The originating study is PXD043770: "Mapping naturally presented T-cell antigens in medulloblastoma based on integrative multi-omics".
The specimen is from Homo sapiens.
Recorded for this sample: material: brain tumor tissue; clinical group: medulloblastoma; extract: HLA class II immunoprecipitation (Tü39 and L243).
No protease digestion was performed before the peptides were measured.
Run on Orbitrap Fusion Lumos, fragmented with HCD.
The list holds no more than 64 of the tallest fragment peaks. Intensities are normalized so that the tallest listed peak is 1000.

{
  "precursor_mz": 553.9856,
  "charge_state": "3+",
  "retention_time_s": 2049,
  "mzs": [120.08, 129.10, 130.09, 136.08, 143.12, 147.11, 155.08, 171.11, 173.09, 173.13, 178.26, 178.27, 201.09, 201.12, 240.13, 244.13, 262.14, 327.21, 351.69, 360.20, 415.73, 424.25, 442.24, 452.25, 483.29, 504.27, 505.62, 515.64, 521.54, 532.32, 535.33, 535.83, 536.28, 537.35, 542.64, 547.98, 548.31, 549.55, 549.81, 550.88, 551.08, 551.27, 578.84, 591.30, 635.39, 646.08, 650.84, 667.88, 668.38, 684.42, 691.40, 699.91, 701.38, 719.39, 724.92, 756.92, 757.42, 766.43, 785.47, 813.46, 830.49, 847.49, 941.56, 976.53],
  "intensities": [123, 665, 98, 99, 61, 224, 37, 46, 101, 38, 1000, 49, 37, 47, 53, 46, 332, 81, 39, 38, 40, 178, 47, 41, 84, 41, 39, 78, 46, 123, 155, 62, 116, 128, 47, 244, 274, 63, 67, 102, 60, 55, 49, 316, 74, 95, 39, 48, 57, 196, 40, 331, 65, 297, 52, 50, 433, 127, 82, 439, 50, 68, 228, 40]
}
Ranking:
1. GLRPLFEKKSLEDK (99%)
Modifications: none | Monoisotopic mass: 1658.9356 Da | Share of listed intensity explained: 65% | Bonds covered: 11 of 13 | Source protein: Prothrombin (F2, P00734) | Protein positions: 337-350 | Species: Homo sapiens | Observed mass: 1658.935 Da
What each peak is: 120.08 -> imm F, 129.10 -> y1-H2O, 130.09 -> y1-NH3, 143.12 -> a2, 147.11 -> y1, 171.11 -> b2, 173.13 -> int SL-CO, 201.12 -> int SL, 244.13 -> y2-H2O, 262.14 -> y2, 327.21 -> b3, 351.69 -> y6-NH3++, 360.20 -> y6++, 415.73 -> y7-NH3++, 424.25 -> y7++, 504.27 -> y4, 535.33 -> b9++, 537.35 -> b5, 547.98 -> precursor-H2O+++, 548.31 -> precursor-NH3+++, 578.84 -> b10++, 591.30 -> y5, 635.39 -> b11++, 684.42 -> b6, 691.40 -> b12-NH3++, 699.91 -> b12++, 701.38 -> y6-H2O, 719.39 -> y6, 757.42 -> b13++, 785.47 -> a7, 813.46 -> b7, 847.49 -> y7, 941.56 -> b8, 976.53 -> y8